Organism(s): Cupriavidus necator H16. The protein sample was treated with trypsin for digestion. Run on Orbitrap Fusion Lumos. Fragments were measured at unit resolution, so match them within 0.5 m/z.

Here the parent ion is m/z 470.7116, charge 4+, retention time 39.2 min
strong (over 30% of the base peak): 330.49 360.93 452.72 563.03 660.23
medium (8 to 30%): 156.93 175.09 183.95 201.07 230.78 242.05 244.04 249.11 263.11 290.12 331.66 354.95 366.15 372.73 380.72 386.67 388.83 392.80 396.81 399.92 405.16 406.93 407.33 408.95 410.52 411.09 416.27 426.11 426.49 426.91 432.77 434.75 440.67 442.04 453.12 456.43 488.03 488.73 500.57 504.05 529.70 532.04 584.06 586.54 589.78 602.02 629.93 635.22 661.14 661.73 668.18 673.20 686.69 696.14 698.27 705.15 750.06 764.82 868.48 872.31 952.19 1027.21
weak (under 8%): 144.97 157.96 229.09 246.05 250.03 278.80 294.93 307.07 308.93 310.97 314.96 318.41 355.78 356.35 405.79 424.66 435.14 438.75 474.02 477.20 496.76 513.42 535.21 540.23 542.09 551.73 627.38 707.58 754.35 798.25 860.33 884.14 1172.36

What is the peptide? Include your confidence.
#1 LDGGKSGM[Oxidation]FSSHPGSEDR - near certain, 99%

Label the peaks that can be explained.
175.09: y1, 290.12: y2, 563.03: y5, 660.23: y6, 330.49: y6++, 661.73: y12++, 705.15: y13++, 513.42: y14+++, 229.09: b2, 540.23: b6-H2O, 201.07: a2

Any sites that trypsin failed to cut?
Number missed: 1, directly after K5.

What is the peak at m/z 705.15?
At m/z 705.15 the ion is y13++, which denotes the last 13 residues (SGMFSSHPGSEDR), charge 2+.

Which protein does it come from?
Zn-dependent protease with chaperone function (htpX1, Q0K9K3), residues 241 to 258 (shared; other genes: 1).